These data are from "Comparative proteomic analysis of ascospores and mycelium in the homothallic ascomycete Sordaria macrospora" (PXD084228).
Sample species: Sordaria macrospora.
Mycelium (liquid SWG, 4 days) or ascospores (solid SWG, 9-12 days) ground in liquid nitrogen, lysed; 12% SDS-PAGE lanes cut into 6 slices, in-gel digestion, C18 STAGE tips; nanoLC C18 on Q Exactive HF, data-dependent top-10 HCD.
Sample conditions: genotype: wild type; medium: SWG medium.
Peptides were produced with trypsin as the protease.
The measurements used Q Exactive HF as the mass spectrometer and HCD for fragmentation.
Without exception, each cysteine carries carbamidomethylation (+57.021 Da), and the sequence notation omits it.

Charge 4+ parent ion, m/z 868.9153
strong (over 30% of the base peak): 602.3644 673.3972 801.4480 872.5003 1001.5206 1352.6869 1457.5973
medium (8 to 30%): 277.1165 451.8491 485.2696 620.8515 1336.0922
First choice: EFSEDREHVEDGIVDSIYGFFEAQATNVLR
Certainty: 60%
Ion assignments: 602.3644 y5, 673.3972 y6, 801.4480 y7, 872.5003 y8, 1001.5206 y9, 1352.6869 y12, 277.1165 b2